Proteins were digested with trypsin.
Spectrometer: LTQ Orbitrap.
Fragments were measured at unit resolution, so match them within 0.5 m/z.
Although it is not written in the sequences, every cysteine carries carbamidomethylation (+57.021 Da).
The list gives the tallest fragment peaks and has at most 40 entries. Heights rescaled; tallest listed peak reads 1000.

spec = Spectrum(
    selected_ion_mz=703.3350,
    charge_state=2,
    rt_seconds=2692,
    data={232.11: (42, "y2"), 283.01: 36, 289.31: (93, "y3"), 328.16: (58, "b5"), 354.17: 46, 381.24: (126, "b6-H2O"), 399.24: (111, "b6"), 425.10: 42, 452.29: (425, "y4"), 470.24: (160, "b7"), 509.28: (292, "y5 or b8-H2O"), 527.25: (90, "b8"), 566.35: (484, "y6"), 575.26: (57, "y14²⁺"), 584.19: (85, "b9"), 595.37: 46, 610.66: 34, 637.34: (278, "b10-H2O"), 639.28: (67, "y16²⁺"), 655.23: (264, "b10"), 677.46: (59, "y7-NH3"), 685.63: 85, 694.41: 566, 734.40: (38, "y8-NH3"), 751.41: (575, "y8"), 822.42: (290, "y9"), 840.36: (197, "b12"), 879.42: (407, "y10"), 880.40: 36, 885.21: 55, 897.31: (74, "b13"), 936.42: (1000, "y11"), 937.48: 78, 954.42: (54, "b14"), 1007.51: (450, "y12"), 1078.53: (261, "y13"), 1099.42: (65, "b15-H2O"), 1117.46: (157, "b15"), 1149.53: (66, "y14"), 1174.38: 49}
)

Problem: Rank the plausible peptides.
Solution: {"GAGAAAAGGAGQGGYGGR": "99%"}

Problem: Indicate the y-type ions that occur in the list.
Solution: y2, y3, y4, y6, y8, y9, y10, y11, y12, y13, y14 and y16.

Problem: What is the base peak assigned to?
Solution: m/z 936.42 is identified as y11, representing the last 11 residues (GGAGQGGYGGR), charge 1+.